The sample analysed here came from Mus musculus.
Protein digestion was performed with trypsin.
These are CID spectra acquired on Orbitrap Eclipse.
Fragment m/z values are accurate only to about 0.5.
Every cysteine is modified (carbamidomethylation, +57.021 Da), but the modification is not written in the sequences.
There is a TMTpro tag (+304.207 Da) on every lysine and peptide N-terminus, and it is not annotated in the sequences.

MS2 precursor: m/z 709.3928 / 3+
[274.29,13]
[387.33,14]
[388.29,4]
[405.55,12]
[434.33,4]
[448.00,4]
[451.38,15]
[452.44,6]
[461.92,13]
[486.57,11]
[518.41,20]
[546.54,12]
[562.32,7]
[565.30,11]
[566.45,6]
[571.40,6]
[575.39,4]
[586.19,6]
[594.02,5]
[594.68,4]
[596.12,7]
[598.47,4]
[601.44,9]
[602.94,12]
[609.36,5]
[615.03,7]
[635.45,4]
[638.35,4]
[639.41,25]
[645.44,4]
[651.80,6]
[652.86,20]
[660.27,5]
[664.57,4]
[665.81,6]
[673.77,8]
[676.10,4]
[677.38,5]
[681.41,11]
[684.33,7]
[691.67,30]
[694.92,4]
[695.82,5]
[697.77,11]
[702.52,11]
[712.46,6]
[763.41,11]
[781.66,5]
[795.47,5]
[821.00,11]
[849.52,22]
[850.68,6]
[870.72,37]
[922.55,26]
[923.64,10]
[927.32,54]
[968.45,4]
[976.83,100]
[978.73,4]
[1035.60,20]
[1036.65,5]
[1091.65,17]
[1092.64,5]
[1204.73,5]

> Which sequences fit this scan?
EMFPIINQFTDVLVR (very high, 99%)

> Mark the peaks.
274.29 y2, 387.33 y3, 486.57 y4, 601.44 y5, 702.52 y6, 849.52 y7, 1091.65 y9, 546.54 y9^2, 1204.73 y10, 602.94 y10^2, 781.66 y13^2, 434.33 b1, 565.30 b2, 712.46 b3, 922.55 b5, 461.92 b5^2, 1035.60 b6, 518.41 b6^2, 575.39 b7^2, 639.41 b8^2, 763.41 b10^2, 821.00 b11^2, 870.72 b12^2, 927.32 b13^2, 976.83 b14^2, 388.29 y3+i, 850.68 y7+i, 923.64 b5+i, 1036.65 b6+i, 1092.64 y9+i

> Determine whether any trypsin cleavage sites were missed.
Missed cleavages: none.

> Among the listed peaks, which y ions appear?
y2, y3, y4, y5, y6, y7, y9, y10 and y13.